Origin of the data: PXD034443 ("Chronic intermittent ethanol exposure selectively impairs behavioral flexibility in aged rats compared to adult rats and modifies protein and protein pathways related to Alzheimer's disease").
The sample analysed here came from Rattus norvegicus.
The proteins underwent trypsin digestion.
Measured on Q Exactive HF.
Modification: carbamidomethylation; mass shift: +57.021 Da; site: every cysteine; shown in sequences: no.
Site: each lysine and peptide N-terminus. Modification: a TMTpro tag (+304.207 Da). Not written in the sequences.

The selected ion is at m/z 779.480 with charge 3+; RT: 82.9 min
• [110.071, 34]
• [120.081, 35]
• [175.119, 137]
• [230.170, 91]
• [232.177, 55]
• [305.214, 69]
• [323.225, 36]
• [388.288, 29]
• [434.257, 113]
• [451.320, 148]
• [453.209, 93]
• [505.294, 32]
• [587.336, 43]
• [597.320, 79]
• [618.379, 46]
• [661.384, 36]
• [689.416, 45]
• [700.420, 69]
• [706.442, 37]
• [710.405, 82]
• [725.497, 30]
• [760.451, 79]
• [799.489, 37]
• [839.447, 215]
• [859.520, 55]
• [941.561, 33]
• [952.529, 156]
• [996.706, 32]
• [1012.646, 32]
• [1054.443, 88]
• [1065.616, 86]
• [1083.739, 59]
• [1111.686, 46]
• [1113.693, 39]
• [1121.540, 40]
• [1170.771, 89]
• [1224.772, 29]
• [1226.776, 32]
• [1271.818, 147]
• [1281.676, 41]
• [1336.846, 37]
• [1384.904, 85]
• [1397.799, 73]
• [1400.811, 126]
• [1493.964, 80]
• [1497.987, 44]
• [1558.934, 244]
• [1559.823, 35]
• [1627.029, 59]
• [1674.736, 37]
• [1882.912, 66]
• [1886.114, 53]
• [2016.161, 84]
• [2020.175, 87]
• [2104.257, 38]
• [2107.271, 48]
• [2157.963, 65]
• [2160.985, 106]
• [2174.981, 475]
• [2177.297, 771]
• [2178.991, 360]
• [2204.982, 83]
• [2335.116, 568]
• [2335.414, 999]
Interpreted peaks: 451.32: y1 +K; 996.71: y3 +IK; 1083.74: y4 +S; 1170.77: y5 +S; 1271.82: y6 +T; 1384.90: y7 +I; 1497.99: y8 +I; 1627.03: y9 +E; 434.26: b1 +E; 597.32: b2 +Y; 710.41: b3 +I; 839.45: b4 +E; 952.53: b5 +I; 1065.62: b6 +I; 1886.11: b11; 305.21: intact tag
Rank 1: EYIEIITSSIKK, 99%
Modified residues: only the fixed ones
Formula: C89[13C]21H185N17[15N]6O30
Calculated monoisotopic mass: 2335.4184 Da
Protein: Protein BRICK1 (Brk1, A6IBT1)